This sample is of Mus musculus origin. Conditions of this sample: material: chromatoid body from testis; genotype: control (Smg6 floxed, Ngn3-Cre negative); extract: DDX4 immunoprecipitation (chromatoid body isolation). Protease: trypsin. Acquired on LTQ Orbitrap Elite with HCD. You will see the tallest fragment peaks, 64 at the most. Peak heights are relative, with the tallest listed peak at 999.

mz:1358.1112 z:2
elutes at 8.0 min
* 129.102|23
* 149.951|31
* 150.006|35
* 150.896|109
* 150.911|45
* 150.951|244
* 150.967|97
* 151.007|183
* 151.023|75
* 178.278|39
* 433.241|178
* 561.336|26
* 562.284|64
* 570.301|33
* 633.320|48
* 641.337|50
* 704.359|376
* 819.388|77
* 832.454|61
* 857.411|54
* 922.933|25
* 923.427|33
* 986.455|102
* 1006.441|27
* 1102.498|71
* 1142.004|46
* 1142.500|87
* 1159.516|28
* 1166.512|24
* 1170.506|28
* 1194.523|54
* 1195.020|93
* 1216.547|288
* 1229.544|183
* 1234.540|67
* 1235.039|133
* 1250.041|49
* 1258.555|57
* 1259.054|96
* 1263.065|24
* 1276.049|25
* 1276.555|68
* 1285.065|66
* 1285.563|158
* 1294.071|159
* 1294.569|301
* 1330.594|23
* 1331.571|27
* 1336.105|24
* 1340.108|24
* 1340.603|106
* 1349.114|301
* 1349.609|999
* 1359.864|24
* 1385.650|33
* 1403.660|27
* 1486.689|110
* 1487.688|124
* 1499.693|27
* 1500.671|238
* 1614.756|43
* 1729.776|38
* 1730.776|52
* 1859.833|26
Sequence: KAQGGQASEEGADRNGGPGEDAAEGQTK
Confidence: high, 99%
Mods: none
Formula: C106H171N37O47
Error: -1.8 ppm
Explained intensity: 75%
Protein's organism: Mus musculus
Measured neutral mass: 2714.208 Da
Interpreted peaks:
| m/z | ion |
|---|---|
| 1349.609 | parent-NH3 2+ |
| 704.359 | y7 |
| 1349.114 | parent-H2O 2+ |
| 1294.569 | y27 2+ isotope |
| 1216.547 | y13 |
| 1229.544 | b13 |
| 433.241 | y4 |
| 1294.071 | y27 2+ |
| 1285.563 | y27-NH3 2+ |
| 1235.039 | b26 2+ isotope |
| 1487.688 | y15 isotope |
| 1486.689 | y15 |
| 986.455 | b10 |
| 1259.054 | y26 2+ isotope |
| 1195.020 | y25 2+ isotope |
| 1142.500 | y12-NH3 |
| 819.388 | y8 |
| 1102.498 | y11 |
| 1276.555 | b27-NH3 2+ |
| 1234.540 | b26 2+ |
| 1285.065 | b27 2+ |
| 562.284 | y5 |
| 1258.555 | y26 2+ |
| 857.411 | b9 |
| 1194.523 | y25 2+ |
| 1730.776 | y18 isotope |
| 641.337 | b7 |
| 1250.041 | y26-NH3 2+ |
| 633.320 | y6 |
| 1142.004 | b24 2+ |
| 1729.776 | y18 |
| 1385.650 | b14 |
| 570.301 | b6 |
| 1159.516 | y12 |
| 1170.506 | b25 2+ |
| 1499.693 | b15 |
| 1006.441 | b21 2+ |
| 1276.049 | b27-H2O 2+ |
| 129.102 | y1-H2O |
| 1330.594 | y14 |